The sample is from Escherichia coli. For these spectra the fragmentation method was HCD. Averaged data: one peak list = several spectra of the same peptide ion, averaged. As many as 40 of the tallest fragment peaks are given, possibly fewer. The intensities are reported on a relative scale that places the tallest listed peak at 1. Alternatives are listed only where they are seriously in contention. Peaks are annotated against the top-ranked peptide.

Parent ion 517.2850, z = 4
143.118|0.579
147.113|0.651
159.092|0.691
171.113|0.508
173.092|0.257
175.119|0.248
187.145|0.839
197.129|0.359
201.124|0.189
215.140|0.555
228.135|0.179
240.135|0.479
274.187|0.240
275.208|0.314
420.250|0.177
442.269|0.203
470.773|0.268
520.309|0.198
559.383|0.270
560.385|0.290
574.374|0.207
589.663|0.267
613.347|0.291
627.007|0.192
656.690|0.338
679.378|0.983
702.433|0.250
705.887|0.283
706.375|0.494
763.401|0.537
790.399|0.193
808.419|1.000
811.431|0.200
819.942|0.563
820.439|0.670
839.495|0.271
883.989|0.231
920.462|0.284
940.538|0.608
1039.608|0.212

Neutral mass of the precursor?
2065.111 Da, found by subtracting 1.00728 from the m/z and multiplying the difference by 4.

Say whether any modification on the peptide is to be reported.
Negative.

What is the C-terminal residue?
Lysine, symbol K.

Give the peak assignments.
147.113: y1 +K, 275.208: y2 +K, 574.374: y4 +WL, 702.433: y5 +Q, 839.495: y6 +H, 420.250: y6++, 940.538: y7 +T, 470.773: y7++, 1039.608: y8 +V, 520.309: y8++, 613.347: y9++ +W, 705.887: y11++ +GQ, 763.401: y12++ +D, 819.942: y13++ +I, 883.989: y14++ +K, 589.663: y14+++, 171.113: b2 +VA, 811.431: y13-NH3++, 143.118: a2, 201.124: int(VT), 442.269: int(AEKI), 159.092: Imm-W, 820.439: y13++ M+1

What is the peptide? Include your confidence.
1) VAEKIDGQWVTHQWLKK 0.99